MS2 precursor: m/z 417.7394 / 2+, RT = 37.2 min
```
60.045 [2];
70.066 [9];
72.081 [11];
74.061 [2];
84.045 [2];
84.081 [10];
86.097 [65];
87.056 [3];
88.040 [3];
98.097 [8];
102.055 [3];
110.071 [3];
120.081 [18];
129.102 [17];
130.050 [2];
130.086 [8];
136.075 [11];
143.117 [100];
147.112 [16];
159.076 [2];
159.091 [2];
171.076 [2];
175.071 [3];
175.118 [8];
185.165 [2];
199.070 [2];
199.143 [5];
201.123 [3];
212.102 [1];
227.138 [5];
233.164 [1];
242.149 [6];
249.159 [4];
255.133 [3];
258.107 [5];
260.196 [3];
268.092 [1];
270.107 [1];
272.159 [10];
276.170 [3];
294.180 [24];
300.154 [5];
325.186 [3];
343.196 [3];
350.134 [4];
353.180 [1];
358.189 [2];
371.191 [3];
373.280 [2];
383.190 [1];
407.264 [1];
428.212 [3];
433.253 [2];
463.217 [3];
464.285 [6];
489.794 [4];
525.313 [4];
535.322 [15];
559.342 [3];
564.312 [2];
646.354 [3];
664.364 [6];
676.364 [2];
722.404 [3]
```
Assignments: y1 (147.112) | y2 (294.180) | y3 (407.264) | y4 (464.285) | y5 (535.322) | y6 (664.364) | b2 (300.154) | b3 (371.191) | b4 (428.212) | y1-H2O (129.102) | y1-NH3 (130.086) | y2-H2O (276.170) | y6-H2O (646.354) | b3-H2O (353.180) | a1 (143.117) | a2 (272.159) | a3 (343.196) | int(AGI) (242.149) | int(EAG) (258.107) | imm E-H2O (84.045) | imm K-NH3 (84.081) | imm L/I (86.097) | imm E (102.055) | imm F (120.081)
Hits:
* [Carbamidomethyl]-LEAGIFK	0.90
Monoisotopic mass: 833.4647 Da | Precursor mass error: -0.5 ppm | Matched intensity: 71% | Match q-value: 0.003 | Observed mass: 833.464 Da

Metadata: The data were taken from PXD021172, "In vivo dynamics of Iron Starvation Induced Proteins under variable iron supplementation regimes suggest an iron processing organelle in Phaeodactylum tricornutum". Sample: Phaeodactylum tricornutum. Conditions of this sample: material: cells. Digestion of the proteins employed trypsin. For these measurements the instrument was Q Exactive Plus.